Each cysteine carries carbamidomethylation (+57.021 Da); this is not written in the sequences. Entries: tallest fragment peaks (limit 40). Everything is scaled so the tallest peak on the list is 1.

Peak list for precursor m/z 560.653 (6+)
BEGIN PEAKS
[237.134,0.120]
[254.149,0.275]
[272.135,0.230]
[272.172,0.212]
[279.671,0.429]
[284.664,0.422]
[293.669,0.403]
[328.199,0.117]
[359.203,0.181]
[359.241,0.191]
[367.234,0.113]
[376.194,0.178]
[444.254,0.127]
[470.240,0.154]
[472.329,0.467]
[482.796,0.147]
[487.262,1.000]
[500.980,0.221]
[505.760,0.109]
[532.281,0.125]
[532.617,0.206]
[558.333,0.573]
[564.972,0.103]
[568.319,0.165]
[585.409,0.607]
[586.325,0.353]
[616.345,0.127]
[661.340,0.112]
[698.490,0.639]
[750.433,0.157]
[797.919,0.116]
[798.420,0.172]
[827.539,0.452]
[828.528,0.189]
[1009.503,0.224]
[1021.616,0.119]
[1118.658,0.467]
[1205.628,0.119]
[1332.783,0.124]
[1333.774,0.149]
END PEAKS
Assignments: y3+ at 359.241, y4+ at 472.329, y5+ at 585.409, y6+ at 698.490, y7+ at 827.539, y8++ at 482.796, y9+ at 1021.616, y10+ at 1118.658, y12+ at 1332.783, b2+ at 272.135, b4+ at 487.262, b5+ at 586.325, b5++ at 293.669, b15++ at 797.919, b15+++ at 532.281, b4-NH3+ at 470.240, b5-H2O+ at 568.319, b5-H2O++ at 284.664, a5+ at 558.333, int. VH at 237.134, int. VPG at 254.149, int. PGVL at 367.234, b15+++ isotope at 532.617, b15++ isotope at 798.420
Proposed sequence: RDSKVPGVLYGHGIDPVHVTLPGHELLLALR [90%]
Modified residues: none
Calculated monoisotopic mass: 3357.8674 Da
Share of listed intensity explained: 74%
Backbone bonds with an ion: 13 of 30
Observed mass: 3357.874 Da

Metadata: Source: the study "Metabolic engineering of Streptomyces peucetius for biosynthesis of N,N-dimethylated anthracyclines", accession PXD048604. The analysed material came from Streptomyces peucetius subsp. caesius. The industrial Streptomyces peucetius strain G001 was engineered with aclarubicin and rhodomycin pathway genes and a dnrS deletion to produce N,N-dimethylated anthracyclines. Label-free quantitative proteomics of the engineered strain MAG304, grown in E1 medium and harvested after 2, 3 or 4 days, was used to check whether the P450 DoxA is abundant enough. Proteolytic enzyme: trypsin. Acquisition: HCD on Q Exactive HF.